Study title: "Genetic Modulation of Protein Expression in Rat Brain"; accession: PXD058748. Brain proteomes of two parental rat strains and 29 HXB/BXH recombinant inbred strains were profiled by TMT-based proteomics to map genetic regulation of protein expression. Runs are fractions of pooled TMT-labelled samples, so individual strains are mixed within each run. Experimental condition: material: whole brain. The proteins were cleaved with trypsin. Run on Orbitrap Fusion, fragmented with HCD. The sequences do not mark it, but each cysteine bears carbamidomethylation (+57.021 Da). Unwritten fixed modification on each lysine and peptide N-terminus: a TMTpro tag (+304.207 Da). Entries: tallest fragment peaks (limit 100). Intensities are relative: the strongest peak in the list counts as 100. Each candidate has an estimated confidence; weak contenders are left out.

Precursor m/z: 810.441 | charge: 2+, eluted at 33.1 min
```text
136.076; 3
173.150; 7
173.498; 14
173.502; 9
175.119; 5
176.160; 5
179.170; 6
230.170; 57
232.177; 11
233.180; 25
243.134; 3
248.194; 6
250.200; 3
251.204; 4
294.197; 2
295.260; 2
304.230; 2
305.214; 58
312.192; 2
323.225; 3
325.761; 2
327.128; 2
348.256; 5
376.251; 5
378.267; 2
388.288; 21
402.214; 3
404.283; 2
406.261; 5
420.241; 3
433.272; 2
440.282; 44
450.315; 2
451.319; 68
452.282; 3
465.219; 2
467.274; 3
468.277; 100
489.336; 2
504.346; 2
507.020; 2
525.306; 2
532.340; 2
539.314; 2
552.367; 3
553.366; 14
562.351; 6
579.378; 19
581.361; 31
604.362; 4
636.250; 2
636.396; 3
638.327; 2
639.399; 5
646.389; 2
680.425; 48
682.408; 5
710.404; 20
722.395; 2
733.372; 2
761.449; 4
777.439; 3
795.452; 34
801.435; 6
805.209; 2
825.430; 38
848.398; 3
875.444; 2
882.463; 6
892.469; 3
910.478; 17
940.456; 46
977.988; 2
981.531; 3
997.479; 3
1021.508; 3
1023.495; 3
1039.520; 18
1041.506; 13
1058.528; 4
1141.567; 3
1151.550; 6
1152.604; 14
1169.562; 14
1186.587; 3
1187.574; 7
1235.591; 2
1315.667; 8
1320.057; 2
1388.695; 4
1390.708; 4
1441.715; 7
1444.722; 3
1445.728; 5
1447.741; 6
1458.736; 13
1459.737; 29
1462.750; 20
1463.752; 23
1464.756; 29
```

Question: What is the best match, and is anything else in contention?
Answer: YIEDDTQK
Assignment confidence: 99%

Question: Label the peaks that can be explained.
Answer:
m/z 451.319: y1
m/z 579.378: y2
m/z 680.425: y3
m/z 795.452: y4
m/z 910.478: y5
m/z 1039.520: y6
m/z 1152.604: y7
m/z 468.277: b1
m/z 581.361: b2
m/z 710.404: b3
m/z 825.430: b4
m/z 940.456: b5
m/z 1041.506: b6
m/z 1169.562: b7
m/z 562.351: y2-NH3
m/z 777.439: y4-H2O
m/z 892.469: y5-H2O
m/z 1021.508: y6-H2O
m/z 1023.495: b6-H2O
m/z 1151.550: b7-H2O
m/z 440.282: a1
m/z 553.366: a2
m/z 682.408: a3
m/z 1141.567: a7
m/z 801.435: precursor-H2O++
m/z 243.134: int IE
m/z 136.076: immonium Y
m/z 305.214: whole tag

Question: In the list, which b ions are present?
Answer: b1, b2, b3, b4, b5, b6 and b7.

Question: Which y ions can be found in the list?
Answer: y1, y2, y3, y4, y5, y6 and y7.

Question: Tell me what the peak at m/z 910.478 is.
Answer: m/z: 910.478 | Ion: y5 | Description: the last 5 residues (DDTQK), charge 1+

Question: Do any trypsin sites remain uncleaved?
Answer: Zero missed sites.